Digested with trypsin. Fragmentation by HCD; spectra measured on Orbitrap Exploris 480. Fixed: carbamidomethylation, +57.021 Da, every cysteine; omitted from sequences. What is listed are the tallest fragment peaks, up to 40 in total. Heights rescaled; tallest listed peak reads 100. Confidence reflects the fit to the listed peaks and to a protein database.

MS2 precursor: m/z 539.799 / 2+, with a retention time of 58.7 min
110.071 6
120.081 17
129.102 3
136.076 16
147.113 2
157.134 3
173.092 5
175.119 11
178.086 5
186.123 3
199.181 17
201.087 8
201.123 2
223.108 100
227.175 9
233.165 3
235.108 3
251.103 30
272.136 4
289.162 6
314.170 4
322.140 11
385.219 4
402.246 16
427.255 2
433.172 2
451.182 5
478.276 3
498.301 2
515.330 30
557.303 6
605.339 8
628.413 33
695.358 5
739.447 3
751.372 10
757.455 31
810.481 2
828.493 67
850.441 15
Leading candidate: SYAEILLNR (confidence 99%)
Theoretical neutral mass: 1077.5819 Da | Measured neutral mass: 1077.583 Da | Termini: one end was not made by the enzyme | Order not fixed by the main ion series: S1-Y2
Fragment ions: 136.076 is Imm-Y | 173.092 is AE-CO internal | 175.119 is y1 | 199.181 is IL-CO internal | 201.087 is AE internal | 223.108 is a2 | 227.175 is IL internal | 235.108 is YA internal | 251.103 is b2 | 272.136 is y2-NH3 | 289.162 is y2 | 314.170 is AEI internal | 322.140 is b3 | 385.219 is y3-NH3 | 402.246 is y3 | 427.255 is AEIL internal | 433.172 is b4-H2O | 451.182 is b4 | 498.301 is y4-NH3 | 515.330 is y4 | 628.413 is y5 | 739.447 is y6-H2O | 757.455 is y6 | 810.481 is y7-H2O | 828.493 is y7